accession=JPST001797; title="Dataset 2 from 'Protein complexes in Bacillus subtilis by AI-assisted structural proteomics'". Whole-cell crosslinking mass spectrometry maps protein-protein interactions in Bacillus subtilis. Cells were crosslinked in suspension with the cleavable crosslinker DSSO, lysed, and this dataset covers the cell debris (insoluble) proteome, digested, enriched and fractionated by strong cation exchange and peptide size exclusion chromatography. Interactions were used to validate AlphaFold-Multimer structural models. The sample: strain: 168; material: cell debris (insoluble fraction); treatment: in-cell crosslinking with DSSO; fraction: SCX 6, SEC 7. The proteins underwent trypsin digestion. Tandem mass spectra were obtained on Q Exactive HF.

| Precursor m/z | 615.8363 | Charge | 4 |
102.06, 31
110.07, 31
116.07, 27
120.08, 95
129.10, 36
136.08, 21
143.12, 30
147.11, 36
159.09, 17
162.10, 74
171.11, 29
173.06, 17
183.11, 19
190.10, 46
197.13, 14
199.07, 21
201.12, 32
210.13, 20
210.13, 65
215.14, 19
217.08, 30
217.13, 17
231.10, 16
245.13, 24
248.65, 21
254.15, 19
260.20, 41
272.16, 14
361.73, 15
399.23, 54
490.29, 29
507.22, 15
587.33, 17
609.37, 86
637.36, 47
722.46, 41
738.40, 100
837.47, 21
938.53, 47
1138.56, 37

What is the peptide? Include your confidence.
REIPIISELTGLGDEVTFTEIK
Match probability: 99%
Competing matches: none

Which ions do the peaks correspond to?
738.40  y6
120.08  F immonium
609.37  b5
399.23  b3
637.36  y5
938.53  b8
722.46  b6
260.20  y2
1138.56  y10
147.11  y1
129.10  y1-H2O
201.12  internal-IS
102.06  E immonium
143.12  internal-GL-CO
217.08  internal-SE
490.29  y4
171.11  internal-GL
199.07  internal-SE-H2O
248.65  b4++
837.47  y7
183.11  internal-IS-H2O
215.14  internal-LT
254.15  internal-LTG-H2O
173.06  internal-GD
231.10  internal-TE
361.73  b6++
272.16  internal-LTG
197.13  internal-LT-H2O